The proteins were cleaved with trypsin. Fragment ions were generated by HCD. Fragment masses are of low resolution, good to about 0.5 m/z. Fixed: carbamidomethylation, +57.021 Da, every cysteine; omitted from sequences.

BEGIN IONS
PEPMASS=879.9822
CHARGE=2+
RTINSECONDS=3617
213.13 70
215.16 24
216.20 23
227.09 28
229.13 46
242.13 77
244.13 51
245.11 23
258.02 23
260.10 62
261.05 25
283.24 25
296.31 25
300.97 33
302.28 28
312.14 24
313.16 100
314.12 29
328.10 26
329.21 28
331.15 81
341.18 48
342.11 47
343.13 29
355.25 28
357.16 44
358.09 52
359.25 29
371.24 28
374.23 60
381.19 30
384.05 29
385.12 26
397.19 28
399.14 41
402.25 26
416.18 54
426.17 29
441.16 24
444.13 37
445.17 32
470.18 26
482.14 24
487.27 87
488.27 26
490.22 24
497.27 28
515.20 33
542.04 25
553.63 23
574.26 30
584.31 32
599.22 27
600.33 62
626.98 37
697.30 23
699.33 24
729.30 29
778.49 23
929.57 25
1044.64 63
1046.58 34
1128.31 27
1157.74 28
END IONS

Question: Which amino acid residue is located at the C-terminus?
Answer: That is lysine (K).

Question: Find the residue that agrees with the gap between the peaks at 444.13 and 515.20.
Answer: The step is 71.07; alanine (A) has residue mass 71.04 and matches it.

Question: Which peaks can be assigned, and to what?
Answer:
  260.10 y_2 +LK
  374.23 y_3 +N
  487.27 y_4 +L
  600.33 y_5 +I
  699.33 y_6 +V
  929.57 y_8 +ET
  1044.64 y_9 +D
  1157.74 y_10 +L
  331.15 b_4
  444.13 b_5 +L
  515.20 b_6 +A
  313.16 b_4-H2O
  426.17 b_5-H2O
  497.27 b_6-H2O
  584.31 b_7-H2O
  697.30 b_8-H2O
  416.18 a_5
  574.26 a_7
  242.13 y_2-H2O or b_3-H2O
  488.27 y_4 isotope

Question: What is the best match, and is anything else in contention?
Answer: DGSALASLDETVILNLK
Confidence in the match: confident, 98%